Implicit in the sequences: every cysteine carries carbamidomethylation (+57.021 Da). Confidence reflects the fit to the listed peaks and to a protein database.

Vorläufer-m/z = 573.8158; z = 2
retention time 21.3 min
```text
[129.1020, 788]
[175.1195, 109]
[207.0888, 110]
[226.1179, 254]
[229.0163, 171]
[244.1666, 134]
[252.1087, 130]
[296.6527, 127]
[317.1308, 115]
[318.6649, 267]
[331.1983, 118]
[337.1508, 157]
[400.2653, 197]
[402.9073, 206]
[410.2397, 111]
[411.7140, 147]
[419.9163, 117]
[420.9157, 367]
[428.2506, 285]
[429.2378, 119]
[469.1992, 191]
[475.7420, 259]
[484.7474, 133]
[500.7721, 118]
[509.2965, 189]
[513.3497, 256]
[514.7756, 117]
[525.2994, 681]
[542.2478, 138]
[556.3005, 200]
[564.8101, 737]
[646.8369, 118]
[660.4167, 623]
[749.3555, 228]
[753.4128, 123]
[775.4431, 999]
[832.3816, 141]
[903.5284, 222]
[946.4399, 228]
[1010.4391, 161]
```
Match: ENKDFIRPK
Probability correct: 99%
Mods: none
Calculated mass: 1145.6193 Da
Precursor error: -2.0 ppm
Bond coverage: 8 of 8
Source protein: Serine/threonine-protein kinase DCLK1 (DCLK1, O15075)
Residues: 178-186
Species: Homo sapiens
Fragment matches: y1-H2O (129.10), y2 (244.17), y3 (400.27), b4-H2O (469.20), b8++ (500.77), y8++ (509.30), y4 (513.35), p-H2O++ (564.81), y5 (660.42), y6 (775.44), y7 (903.53)

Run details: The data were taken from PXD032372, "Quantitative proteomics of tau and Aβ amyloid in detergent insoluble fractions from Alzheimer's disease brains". The sample was taken from Homo sapiens. Recorded for this sample: material: frontal cortex; clinical group: Alzheimer's disease. Cleaved with trypsin. Recorded with HCD fragmentation (instrument: Orbitrap Eclipse).